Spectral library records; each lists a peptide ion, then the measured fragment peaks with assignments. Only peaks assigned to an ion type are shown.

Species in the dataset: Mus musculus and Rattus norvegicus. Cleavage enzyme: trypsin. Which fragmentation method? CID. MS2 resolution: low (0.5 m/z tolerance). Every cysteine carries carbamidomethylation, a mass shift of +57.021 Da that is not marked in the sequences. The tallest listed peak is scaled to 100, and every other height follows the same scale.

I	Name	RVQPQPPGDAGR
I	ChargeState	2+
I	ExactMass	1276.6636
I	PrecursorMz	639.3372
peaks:
303.14  53% <y3>
367.20  10% <b3-NH3>
384.25  4% <b3>
481.31  3% <b4>
572.43  4% <y6>
581.44  12% <a5>
592.56  18% <b5-NH3>
609.38  52% <b5>
669.36  11% <y7>
706.42  4% <b6>
860.62  3% <b8>
894.53  15% <y9>
958.44  26% <b9-NH3>
959.48  3% <b9-NH3 M+1>
975.54  100% <b9>
976.62  13% <b9 M+1>
1005.53  5% <y10-NH3>
1121.68  7% <y11>
Est. probability: 99%

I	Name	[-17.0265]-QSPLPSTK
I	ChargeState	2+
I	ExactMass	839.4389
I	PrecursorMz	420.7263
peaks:
278.08  6% <b3-H2O>
296.08  25% <b3>
321.68  22% <y6++>
335.26  8% <y3>
391.23  2% <b4-H2O>
432.23  100% <y4>
545.30  3% <y5>
Est. probability: 99%